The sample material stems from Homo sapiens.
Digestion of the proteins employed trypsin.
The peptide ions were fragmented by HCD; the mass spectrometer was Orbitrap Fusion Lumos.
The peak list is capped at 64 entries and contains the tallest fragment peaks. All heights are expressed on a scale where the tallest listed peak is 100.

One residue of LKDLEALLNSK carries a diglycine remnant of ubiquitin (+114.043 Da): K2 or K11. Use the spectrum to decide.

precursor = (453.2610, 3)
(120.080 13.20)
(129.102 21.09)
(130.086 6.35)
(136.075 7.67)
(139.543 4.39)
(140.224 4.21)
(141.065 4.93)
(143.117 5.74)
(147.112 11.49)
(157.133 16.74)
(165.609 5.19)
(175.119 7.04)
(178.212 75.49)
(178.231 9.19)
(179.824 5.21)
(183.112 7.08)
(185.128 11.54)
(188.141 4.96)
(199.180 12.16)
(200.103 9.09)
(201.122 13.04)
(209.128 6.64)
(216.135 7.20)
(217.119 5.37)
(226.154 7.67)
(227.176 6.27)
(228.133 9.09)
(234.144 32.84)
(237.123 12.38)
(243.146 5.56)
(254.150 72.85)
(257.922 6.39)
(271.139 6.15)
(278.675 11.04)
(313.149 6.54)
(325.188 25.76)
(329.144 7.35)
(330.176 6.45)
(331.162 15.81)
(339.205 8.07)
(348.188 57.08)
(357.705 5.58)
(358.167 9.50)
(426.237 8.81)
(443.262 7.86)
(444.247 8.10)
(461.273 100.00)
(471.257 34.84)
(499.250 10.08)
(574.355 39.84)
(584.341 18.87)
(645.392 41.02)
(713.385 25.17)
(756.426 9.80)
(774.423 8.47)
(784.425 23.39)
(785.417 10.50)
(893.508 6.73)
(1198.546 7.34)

y4 at 461.273, y5 at 574.355 and y6 at 645.392 will fit K2 but will not fit K11. The modification is assigned to K2: LK(+114.04)DLEALLNSK.

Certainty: 0.99
Assignments:
mz,ion
129.10,y1-18
130.09,y1-17
147.11,y1
157.13,int. AL-28
185.13,int. AL
199.18,int. LL-28
216.14,y2-18
217.12,y2-17
227.18,int. LL
228.13,int. LN
234.14,y2
278.68,y5-18^2
330.18,y3-18
331.16,y3-17
339.21,b2-17
348.19,y3
443.26,a3
444.25,y4-17
461.27,y4
471.26,b3
574.36,y5
584.34,b4
645.39,y6
713.39,b5
756.43,y7-18
784.43,b6